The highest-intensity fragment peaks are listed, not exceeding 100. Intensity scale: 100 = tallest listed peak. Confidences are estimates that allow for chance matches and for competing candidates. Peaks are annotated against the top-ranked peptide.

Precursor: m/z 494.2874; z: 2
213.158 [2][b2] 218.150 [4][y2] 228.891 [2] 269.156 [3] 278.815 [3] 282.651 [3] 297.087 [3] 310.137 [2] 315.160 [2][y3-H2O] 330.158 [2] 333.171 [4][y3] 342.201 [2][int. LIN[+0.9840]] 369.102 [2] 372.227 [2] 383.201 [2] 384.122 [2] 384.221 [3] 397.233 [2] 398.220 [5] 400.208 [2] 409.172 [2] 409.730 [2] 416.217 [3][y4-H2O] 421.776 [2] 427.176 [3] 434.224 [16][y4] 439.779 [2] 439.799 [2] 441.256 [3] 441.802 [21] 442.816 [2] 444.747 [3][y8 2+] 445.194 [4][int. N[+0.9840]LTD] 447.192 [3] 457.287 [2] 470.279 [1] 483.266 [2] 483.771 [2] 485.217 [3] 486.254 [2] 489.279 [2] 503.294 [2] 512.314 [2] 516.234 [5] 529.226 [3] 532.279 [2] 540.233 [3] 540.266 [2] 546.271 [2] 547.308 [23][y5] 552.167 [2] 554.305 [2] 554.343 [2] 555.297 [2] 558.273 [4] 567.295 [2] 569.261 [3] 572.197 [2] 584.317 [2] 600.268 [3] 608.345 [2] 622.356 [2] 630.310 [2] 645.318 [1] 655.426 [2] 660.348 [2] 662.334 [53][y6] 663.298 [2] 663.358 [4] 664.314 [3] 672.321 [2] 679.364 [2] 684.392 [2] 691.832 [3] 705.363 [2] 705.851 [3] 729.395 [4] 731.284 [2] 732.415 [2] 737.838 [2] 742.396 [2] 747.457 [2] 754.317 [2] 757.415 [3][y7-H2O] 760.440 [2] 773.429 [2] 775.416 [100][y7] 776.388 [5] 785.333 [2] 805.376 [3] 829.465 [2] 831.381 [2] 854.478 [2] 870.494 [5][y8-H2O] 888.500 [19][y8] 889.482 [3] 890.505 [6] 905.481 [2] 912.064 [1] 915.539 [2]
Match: VLIN[+0.9840]LTDAK (very high)
Modified residues: deamidation on N4
Calculated monoisotopic mass: 986.5648 Da
Matched intensity: 53%
Cleavages seen: 7 of 8
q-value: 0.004
From protein: TonB-dependent outer membrane receptor ChvT (chvT, A0A0H3CCA6)
Neutral mass: 986.560 Da

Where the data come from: The sample was obtained from Caulobacter vibrioides NA1000. Periplasmic/OM extraction with Zwittergent, FASP digestion with trypsin or trypsin/Glu-C, nanoElute C18 column, timsTOF Pro PASEF, Mascot search. Conditions of this sample: strain: NA1000; medium: PYE. Enzyme: trypsin. Instrument used: timsTOF Pro.